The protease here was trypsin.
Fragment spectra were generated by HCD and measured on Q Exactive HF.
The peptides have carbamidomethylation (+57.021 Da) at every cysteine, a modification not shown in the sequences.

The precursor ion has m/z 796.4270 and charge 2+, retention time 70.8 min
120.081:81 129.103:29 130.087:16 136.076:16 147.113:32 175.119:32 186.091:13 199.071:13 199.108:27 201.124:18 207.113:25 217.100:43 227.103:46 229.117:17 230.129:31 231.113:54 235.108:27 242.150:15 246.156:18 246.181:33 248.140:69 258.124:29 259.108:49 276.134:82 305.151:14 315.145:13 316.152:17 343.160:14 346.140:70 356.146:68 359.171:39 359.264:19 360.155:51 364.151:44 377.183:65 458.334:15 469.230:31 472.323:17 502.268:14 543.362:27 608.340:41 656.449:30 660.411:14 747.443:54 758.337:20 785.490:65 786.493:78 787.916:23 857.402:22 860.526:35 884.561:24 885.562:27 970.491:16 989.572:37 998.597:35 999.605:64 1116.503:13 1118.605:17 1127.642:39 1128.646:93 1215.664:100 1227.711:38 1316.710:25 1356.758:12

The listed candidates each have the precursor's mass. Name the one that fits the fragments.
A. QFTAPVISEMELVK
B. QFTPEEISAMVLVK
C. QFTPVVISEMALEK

B.

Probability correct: 99%
Labelled peaks: 1215.664 is y11, 276.134 is b2, 120.081 is imm. F, 248.140 is a2, 356.146 is int PEE, 377.183 is b3, 747.443 is y7, 360.155 is b3-NH3, 259.108 is b2-NH3, 227.103 is int PE, 608.340 is y11^2, 359.171 is b3-H2O, 989.572 is y9, 860.526 is y8, 246.181 is y2, 147.113 is y1, 469.230 is int PEEI, 258.124 is b2-H2O, 129.103 is y1-H2O, 199.108 is int TP, 1316.710 is y12, 787.916 is p-NH3^2, 359.264 is y3, 201.124 is int IS, 1118.605 is y10, 130.087 is y1-NH3, 458.334 is y4, 660.411 is y6, 1116.503 is b10-H2O